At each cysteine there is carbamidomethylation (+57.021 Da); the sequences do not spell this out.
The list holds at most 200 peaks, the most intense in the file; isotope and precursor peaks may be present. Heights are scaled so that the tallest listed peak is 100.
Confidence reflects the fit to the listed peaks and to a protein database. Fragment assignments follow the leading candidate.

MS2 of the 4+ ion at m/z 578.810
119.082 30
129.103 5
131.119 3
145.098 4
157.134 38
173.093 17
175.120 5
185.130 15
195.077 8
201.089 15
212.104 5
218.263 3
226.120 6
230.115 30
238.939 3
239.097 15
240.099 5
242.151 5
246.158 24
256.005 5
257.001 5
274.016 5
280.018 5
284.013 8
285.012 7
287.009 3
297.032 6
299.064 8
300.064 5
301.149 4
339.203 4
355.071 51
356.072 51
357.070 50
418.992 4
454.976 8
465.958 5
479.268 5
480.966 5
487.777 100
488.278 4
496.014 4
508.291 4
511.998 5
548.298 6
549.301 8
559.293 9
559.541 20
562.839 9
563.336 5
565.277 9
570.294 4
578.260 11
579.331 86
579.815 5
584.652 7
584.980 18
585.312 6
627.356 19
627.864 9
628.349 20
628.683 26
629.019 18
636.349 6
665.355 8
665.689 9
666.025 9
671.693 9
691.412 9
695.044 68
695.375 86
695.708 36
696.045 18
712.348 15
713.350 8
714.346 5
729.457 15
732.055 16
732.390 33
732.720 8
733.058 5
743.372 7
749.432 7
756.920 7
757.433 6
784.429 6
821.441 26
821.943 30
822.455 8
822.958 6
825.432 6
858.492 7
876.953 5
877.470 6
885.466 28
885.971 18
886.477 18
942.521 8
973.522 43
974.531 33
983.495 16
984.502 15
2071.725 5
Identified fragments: y1 +R (175.120), y2 +A (246.158), y7 (784.429), y10(2+) +ALR (562.839), y11(2+) +E (627.356), y12(2+) +K (691.412), y13(2+) +M (756.920), y14(2+) +E (821.441), y15(2+) +Q (885.466), y16(3+) +I (628.349), y18(3+) +AE (695.044), b2 +TQ (230.115), b3 +A (301.149), y15-17(2+) (876.953), b2-18 (212.104), int. PLQ (339.203), y10(2+)+i (563.336), y16(3+)+i (628.683), y16(3+)+2i (629.019), y18(3+)+i (695.375), y18(3+)+2i (695.708), y18(3+)+3i (696.045), y14(2+)+i (821.943), y15(2+)+i (885.971), y15(2+)+2i (886.477)
Leading candidate: TQAEIQEMKEALRPLQAEAR (confidence 99%)
Elemental formula: C97H166N30O33S
Monoisotopic mass: 2311.1954 Da
Protein match: Syncoilin (SYNC, Q9H7C4)
Location: 364-383
Residues whose order the peaks leave open: T1-Q2, A11-R13, P14-E18

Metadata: Material from Homo sapiens was analysed. The peptides come from proteins digested with trypsin. Fragmented using HCD.